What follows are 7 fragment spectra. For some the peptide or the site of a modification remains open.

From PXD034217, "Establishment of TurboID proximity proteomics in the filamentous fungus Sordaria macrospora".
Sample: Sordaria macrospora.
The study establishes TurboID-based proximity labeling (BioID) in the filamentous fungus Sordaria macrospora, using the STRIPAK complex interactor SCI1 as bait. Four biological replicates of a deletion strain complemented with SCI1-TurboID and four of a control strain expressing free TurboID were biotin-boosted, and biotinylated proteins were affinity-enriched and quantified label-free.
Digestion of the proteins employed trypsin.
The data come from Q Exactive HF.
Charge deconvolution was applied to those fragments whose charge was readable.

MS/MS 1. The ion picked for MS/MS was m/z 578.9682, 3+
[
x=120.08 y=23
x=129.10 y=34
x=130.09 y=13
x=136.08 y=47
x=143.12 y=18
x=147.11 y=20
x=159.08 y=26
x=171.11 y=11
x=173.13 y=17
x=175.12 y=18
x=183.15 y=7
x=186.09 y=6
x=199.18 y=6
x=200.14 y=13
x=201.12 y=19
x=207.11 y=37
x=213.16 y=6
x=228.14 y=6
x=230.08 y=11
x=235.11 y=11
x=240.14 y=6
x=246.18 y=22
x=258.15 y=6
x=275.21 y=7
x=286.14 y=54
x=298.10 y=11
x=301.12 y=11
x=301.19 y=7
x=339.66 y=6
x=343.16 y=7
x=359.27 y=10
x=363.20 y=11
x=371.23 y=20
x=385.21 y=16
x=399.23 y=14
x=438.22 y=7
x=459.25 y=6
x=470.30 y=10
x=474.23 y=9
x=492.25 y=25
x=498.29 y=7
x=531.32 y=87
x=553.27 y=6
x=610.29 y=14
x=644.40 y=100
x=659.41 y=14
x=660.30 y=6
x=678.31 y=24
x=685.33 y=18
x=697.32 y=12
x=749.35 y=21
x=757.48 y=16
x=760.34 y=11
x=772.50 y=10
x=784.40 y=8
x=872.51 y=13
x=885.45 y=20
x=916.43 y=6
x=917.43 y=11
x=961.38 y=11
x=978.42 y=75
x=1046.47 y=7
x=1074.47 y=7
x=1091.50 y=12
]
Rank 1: KAYEE(+57.02)ANDLLGDIVK
Confidence: more likely than not
Measured neutral mass: 1733.883 Da
Peak identities: 129.10 y1-H2O | 130.09 y1-NH3 | 136.08 immonium Y | 143.12 int LG-CO | 147.11 y1 | 171.11 int LG | 186.09 int AN | 200.14 b2 | 207.11 int AY-CO | 213.16 int IV | 230.08 int ND | 235.11 int AY | 246.18 y2 | 286.14 int LGD | 301.12 int AND | 339.66 b5++ | 343.16 int NDL | 359.27 y3 | 363.20 b3 | 385.21 int GDIV | 399.23 int DLLG | 474.23 b4-H2O | 492.25 b4 | 531.32 y5 | 644.40 y6 | 660.30 b5-H2O | 678.31 b5 | 749.35 b6 | 757.48 y7 | 872.51 y8 | 961.38 b8-NH3 | 978.42 b8 | 1074.47 b9-NH3 | 1091.50 b9

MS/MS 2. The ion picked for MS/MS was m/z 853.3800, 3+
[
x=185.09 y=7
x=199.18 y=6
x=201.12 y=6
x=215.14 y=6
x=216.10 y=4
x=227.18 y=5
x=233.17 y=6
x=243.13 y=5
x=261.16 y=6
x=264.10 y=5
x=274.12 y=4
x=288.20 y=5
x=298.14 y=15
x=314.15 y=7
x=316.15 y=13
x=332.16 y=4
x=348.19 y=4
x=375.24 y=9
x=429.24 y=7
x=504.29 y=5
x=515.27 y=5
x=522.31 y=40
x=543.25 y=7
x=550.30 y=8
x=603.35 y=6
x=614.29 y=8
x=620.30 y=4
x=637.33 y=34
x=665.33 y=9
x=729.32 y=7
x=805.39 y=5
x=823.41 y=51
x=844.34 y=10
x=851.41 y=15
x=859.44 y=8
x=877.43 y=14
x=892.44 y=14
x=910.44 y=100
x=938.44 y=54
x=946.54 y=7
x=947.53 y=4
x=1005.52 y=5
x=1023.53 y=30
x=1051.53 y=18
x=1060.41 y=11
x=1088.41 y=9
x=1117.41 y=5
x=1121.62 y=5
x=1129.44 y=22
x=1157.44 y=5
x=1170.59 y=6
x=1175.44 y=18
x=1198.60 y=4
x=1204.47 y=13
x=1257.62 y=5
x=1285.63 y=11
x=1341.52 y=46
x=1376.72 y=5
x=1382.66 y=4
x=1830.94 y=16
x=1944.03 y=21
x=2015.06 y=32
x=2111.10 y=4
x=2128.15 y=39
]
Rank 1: IEYHADDTD(+57.02)SPSFLSWDFSLR
Confidence: about even
Lower-ranked matches: IEYHADD(+57.02)TDSPSFLSWDFSLR - less likely
The doubt is over which residue is modified.
Measured neutral mass: 2557.118 Da
Peak identities (best match): 185.09 int SP | 201.12 int LS | 215.14 a2 | 243.13 b2 | 274.12 int SW | 288.20 y2 | 314.15 int PSF-H2O | 332.16 int PSF | 348.19 int SFL | 375.24 y3 | 504.29 y4-H2O | 515.27 a4 | 522.31 y4 | 543.25 b4 | 614.29 b5 | 620.30 y5-NH3 | 637.33 y5 | 729.32 b6 | 823.41 y6 | 844.34 b7 | 892.44 y7-H2O | 910.44 y7 | 1005.52 y8-H2O | 1023.53 y8 | 1170.59 y9 | 1204.47 b10 | 1257.62 y10

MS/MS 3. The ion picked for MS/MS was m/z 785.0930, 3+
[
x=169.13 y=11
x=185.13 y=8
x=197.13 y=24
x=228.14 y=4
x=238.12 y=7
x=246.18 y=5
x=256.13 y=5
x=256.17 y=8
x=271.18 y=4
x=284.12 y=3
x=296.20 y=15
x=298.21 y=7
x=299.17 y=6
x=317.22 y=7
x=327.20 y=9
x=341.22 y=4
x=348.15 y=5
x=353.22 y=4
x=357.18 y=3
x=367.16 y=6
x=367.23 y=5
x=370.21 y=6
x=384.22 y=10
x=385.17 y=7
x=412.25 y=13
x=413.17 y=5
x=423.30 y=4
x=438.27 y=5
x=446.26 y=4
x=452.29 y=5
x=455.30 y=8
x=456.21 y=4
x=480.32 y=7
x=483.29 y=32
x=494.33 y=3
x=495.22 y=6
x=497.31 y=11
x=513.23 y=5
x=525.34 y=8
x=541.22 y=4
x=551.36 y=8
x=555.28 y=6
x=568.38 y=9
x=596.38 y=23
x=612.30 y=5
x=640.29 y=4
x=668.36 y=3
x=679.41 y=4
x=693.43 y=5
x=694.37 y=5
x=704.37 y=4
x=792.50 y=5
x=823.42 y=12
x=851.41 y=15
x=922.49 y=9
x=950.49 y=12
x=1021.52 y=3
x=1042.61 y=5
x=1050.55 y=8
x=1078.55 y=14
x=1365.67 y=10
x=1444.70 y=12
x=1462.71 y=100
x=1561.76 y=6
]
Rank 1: LAIAAGVPVVPGTEGAVET(+27.99)FEAVK
Confidence: more likely than not
Measured neutral mass: 2352.257 Da
Peak identities: 169.13 int VP-CO | 185.13 b2 | 197.13 int VP | 228.14 int AGV | 238.12 int PGT-H2O | 246.18 y2 | 256.13 int PGT | 256.17 int AIA | 296.20 int VPV | 298.21 b3 | 299.17 int AAGV | 317.22 y3 | 327.20 int AIAA | 353.22 int GVPV | 357.18 int EGAV | 385.17 int PGTE | 446.26 y4 | 497.31 b6 | 513.23 int PGTEGA | 568.38 a7 | 596.38 b7 | 693.43 b8 | 704.37 y6-H2O | 792.50 b9 | 851.41 y7 | 950.49 y8 | 1021.52 y9 | 1078.55 y10 | 1365.67 y13 | 1444.70 y14-H2O | 1462.71 y14 | 1561.76 y15

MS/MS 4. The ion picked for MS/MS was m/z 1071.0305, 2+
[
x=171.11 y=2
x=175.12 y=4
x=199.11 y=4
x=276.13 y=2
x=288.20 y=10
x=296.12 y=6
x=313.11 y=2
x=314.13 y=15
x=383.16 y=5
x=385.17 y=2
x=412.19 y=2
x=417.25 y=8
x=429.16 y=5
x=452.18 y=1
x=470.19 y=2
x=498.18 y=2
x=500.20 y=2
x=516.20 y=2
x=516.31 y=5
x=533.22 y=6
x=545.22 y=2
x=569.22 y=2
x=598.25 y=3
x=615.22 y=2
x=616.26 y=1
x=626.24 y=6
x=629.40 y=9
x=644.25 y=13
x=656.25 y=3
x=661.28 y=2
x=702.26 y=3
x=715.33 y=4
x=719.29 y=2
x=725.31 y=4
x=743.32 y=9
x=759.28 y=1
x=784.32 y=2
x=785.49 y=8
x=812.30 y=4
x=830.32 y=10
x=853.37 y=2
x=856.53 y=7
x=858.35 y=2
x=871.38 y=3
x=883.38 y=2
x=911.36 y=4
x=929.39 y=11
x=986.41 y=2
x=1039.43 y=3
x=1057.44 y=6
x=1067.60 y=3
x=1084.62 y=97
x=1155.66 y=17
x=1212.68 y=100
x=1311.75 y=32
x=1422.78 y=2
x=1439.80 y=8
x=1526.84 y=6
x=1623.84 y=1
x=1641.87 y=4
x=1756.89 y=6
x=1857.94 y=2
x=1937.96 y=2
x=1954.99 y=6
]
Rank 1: ADPTDS(+27.99)SQVGAPMAGVLVELR
Confidence: highly likely
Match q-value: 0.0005 | Measured neutral mass: 2140.046 Da
Peak identities: 171.11 int PT-CO | 175.12 y1 | 199.11 int PT | 288.20 y2 | 296.12 int DPT-H2O | 314.13 int DPT | 385.17 b4 | 417.25 y3 | 429.16 int DPTD | 500.20 b5 | 516.20 int PTDS(+27.99)S | 516.31 y4 | 615.22 b6 | 629.40 y5 | 644.25 int PTDS(+27.99)SQ | 702.26 b7 | 785.49 y7 | 812.30 b8-H2O | 830.32 b8 | 856.53 y8 | 929.39 b9 | 986.41 b10 | 1039.43 b11-H2O | 1057.44 b11 | 1067.60 y10-NH3 | 1084.62 y10 | 1155.66 y11 | 1212.68 y12 | 1311.75 y13 | 1422.78 y14-NH3 | 1439.80 y14 | 1526.84 y15 | 1623.84 y16-H2O | 1641.87 y16 | 1756.89 y17 | 1857.94 y18 | 1937.96 y19-NH3 | 1954.99 y19

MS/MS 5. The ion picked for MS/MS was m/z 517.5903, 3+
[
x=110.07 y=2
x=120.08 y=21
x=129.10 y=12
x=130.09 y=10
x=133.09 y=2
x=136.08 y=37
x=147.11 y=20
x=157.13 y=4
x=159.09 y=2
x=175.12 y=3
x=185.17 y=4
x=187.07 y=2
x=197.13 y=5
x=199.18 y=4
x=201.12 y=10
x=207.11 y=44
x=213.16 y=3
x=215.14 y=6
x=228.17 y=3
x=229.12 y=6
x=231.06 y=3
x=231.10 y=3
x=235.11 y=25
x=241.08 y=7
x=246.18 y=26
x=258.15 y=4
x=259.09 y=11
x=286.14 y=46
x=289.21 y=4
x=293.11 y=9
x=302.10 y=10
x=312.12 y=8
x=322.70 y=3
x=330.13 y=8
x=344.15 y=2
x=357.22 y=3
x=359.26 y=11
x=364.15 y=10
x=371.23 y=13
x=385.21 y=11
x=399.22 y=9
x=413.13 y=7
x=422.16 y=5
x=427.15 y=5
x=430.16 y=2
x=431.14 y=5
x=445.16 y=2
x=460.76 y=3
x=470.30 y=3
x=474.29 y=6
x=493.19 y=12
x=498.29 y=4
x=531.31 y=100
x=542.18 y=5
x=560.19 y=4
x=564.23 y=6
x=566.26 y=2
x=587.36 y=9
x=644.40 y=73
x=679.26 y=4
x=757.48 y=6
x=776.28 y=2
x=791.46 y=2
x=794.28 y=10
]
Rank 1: AYEEAN(+0.98)DLLGDIVK
Confidence: almost certain
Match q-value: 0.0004 | Measured neutral mass: 1549.749 Da
Peak identities: 129.10 y1-H2O | 130.09 y1-NH3 | 136.08 immonium Y | 147.11 y1 | 185.17 int IV-CO | 187.07 int AN(+0.98) | 201.12 int DL-CO | 207.11 a2 | 213.16 int IV | 228.17 y2-H2O | 229.12 int DL | 231.06 int N(+0.98)D | 231.10 int EE-CO | 235.11 b2 | 241.08 int EE-H2O | 246.18 y2 | 259.09 int EE | 286.14 int LGD | 293.11 int YE | 302.10 int AN(+0.98)D | 312.12 int EEA-H2O | 322.70 y6++ | 330.13 int EEA | 344.15 int N(+0.98)DL | 359.26 y3 | 364.15 b3 | 385.21 int GDIV | 399.22 int DLLG | 422.16 int YEE | 431.14 int EAN(+0.98)D | 445.16 int EEAN(+0.98) | 474.29 y4 | 493.19 b4 | 531.31 y5 | 564.23 b5 | 644.40 y6 | 679.26 b6 | 757.48 y7 | 776.28 b7-H2O | 794.28 b7

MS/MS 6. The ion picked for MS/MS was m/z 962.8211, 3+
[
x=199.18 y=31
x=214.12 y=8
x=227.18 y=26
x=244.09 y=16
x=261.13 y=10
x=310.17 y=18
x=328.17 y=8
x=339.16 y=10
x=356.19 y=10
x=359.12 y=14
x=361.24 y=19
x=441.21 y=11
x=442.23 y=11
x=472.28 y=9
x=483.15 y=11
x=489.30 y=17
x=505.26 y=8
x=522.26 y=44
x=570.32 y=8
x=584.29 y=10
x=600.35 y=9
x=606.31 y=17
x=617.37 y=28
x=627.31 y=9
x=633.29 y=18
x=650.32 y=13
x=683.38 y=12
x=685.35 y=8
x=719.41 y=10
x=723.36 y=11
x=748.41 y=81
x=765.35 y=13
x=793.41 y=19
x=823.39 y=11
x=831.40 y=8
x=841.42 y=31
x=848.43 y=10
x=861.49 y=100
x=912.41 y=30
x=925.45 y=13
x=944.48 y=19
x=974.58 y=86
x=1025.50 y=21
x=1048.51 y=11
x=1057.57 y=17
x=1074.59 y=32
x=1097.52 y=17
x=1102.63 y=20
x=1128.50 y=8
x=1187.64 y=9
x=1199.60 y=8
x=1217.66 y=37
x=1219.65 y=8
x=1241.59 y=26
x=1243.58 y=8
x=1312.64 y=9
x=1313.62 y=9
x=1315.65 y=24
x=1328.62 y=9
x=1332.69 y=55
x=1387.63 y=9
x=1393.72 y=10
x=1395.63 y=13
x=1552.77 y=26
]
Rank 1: LLYDTLQNILM(+15.99)GYDN(+0.98)QIIMQQTLK
Confidence: highly likely
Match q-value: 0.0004 | Measured neutral mass: 2885.441 Da
Peak identities: 199.18 a2 | 227.18 b2 | 244.09 int N(+0.98)Q | 261.13 int LM(+15.99) | 356.19 int LQN | 359.12 int DN(+0.98)Q | 361.24 y3 | 472.28 y4-NH3 | 483.15 int M(+15.99)GYD | 489.30 y4 | 505.26 b4 | 600.35 y5-NH3 | 606.31 b5 | 617.37 y5 | 748.41 y6 | 861.49 y7 | 944.48 b8-NH3 | 974.58 y8 | 1057.57 b9-NH3 | 1074.59 b9 | 1102.63 y9 | 1217.66 y10 | 1315.65 y11-NH3 | 1332.69 y11 | 1552.77 y13

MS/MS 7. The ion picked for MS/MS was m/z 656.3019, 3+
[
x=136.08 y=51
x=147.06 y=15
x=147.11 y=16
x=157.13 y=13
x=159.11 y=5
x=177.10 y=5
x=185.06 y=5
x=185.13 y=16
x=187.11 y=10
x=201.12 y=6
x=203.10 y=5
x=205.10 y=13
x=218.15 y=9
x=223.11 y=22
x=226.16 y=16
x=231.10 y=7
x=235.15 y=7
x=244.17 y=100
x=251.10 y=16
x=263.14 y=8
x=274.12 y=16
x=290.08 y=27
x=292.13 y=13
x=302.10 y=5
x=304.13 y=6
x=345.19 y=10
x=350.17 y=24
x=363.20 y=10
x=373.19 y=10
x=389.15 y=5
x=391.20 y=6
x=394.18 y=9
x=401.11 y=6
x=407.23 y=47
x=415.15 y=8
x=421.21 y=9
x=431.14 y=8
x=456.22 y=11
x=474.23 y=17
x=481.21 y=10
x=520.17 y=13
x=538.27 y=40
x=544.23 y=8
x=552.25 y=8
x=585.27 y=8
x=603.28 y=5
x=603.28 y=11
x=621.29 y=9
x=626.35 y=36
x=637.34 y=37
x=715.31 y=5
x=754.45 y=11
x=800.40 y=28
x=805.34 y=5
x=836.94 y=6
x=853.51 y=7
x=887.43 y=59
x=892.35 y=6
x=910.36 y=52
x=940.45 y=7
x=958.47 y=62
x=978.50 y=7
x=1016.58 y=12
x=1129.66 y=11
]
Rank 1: FGSVTEC(+71.04)DVASYVMYPK
Confidence: more likely than not
Measured neutral mass: 1965.884 Da
Peak identities: 136.08 immonium Y | 147.11 y1 | 159.11 int SV-CO | 177.10 a2 | 187.11 int SV | 201.12 int VT | 203.10 int TE-CO | 205.10 b2 | 223.11 int SY-CO | 226.16 y2-H2O | 231.10 int TE | 235.15 int YV-CO | 244.17 y2 | 251.10 int SY | 263.14 int YV | 274.12 b3-H2O | 290.08 int C(+71.04)D | 292.13 b3 | 350.17 int SYV | 363.20 a4 | 373.19 b4-H2O | 389.15 int C(+71.04)DV | 391.20 b4 | 394.18 int YVM | 407.23 y3 | 421.21 int VASY | 474.23 b5-H2O | 481.21 int SYVM | 520.17 int TEC(+71.04)D | 538.27 y4 | 603.28 b6-H2O | 621.29 b6 | 637.34 y5 | 800.40 y6 | 887.43 y7 | 892.35 b8-H2O | 910.36 b8 | 940.45 y8-H2O | 958.47 y8